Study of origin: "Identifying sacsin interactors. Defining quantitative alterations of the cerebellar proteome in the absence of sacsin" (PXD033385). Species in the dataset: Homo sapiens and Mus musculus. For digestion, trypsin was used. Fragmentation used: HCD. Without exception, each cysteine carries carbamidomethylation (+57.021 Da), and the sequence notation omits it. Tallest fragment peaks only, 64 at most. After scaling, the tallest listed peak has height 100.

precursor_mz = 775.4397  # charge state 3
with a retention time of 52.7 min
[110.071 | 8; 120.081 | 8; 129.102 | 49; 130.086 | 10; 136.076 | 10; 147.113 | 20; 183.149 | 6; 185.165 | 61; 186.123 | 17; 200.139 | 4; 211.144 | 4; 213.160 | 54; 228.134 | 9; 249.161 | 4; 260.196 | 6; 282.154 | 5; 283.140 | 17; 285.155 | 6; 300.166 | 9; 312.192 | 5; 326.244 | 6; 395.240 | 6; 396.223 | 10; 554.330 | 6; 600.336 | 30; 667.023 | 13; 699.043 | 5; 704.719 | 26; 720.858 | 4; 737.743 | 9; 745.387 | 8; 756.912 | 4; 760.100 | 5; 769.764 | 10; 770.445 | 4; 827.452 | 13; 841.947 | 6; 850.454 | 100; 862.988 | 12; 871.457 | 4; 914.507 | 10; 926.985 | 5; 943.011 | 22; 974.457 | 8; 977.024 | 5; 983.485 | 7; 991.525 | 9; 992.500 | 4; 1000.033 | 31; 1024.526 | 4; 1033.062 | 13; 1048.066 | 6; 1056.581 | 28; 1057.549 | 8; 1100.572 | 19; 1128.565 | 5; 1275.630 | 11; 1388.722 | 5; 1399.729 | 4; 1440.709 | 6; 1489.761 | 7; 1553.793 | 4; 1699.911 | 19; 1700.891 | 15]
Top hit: LVINGKPITIFQERDPT(fo)NIK
Probability: 0.85
Mods: formylation on T17; Precursor mass error: +3.1 ppm; Intensity explained: 79%; Bonds covered: 14 of 19; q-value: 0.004; Order not shown by the fragments: P7-I8, Q12-E13, R14-D15, P16-N18
Matched peaks: y(14)++ 850.454, a(2) 185.165, b(2) 213.160, y(1)-H2O 129.102, y(17)++ 1000.033, y(5) 600.336, y(18)++ 1056.581, y(18)+++ 704.719, y(16)++ 943.011, y(1) 147.113, y(14) 1699.911, GK internal 186.123, y(17)+++ 667.023, b(18)++ 1033.062, b(15)++ 862.988, y(10) 1275.630, y(15)++ 914.507, precursor-NH3+++ 769.764, y(1)-NH3 130.086, IN internal 228.134, y(17)-NH3++ 991.525, NGK internal 300.166, y(19)+++ 737.743, y(12)++ 745.387, F immonium 120.081, y(8)-NH3 983.485, y(12) 1489.761, ING internal 285.155, PI-CO internal 183.149, y(18)-NH3++ 1048.066, b(3) 326.244, y(14)-NH3++ 841.947, y(2) 260.196, PIT internal 312.192, y(9) 1128.565, y(11) 1388.722, IN-CO internal 200.139, y(7) 871.457, PI internal 211.144